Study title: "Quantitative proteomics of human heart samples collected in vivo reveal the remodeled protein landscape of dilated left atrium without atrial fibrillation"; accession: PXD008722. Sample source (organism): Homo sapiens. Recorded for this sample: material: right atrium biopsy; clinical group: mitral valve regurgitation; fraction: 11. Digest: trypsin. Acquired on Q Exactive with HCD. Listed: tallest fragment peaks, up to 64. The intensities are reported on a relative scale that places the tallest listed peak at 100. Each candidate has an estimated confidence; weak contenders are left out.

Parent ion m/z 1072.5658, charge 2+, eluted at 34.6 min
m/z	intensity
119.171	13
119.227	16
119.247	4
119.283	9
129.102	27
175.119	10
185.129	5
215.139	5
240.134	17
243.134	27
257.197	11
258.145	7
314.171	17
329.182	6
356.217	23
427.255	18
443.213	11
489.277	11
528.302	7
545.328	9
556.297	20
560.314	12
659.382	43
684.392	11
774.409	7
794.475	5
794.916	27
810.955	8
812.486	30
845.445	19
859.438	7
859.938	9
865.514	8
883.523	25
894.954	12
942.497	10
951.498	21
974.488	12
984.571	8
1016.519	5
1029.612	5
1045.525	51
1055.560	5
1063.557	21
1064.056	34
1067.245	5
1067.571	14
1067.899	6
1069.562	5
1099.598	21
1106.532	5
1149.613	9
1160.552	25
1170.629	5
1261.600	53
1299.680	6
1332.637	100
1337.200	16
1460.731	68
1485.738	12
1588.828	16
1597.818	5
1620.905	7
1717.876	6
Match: LELAEKKATDAEADVASLNR
Confidence in the match: 0.99
Formula: C90H154N26O34 | Calculated mass: 2143.1121 Da | Bonds covered: 16 of 19 | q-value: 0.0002
Ions assigned: y1 at 175.119 | y4 at 489.277 | y5 at 560.314 | y6 at 659.382 | y7 at 774.409 | y8 at 845.445 | y9 at 974.488 | y10 at 1045.525 | y11 at 1160.552 | y12 at 1261.600 | y13 at 1332.637 | y14 at 1460.731 | y15 at 1588.828 | y15^2 at 794.916 | y16 at 1717.876 | y16^2 at 859.438 | y17^2 at 894.954 | y18^2 at 951.498 | b2 at 243.134 | b3 at 356.217 | b4 at 427.255 | b5 at 556.297 | b6 at 684.392 | b7 at 812.486 | b8 at 883.523 | b9 at 984.571 | b10 at 1099.598 | b11 at 1170.629 | b12 at 1299.680 | b14 at 1485.738 | y18-H2O^2 at 942.497 | b7-H2O at 794.475 | b8-H2O at 865.514 | a2 at 215.139 | a5 at 528.302 | prec-H2O^2 at 1063.557 | prec-NH3^2 at 1064.056 | internal LA at 185.129 | internal EK-H2O at 240.134 | internal KK at 257.197 | internal EK at 258.145 | internal ELA at 314.171 | internal AEK at 329.182 | internal ELAE at 443.213 | y16^2 iso1 at 859.938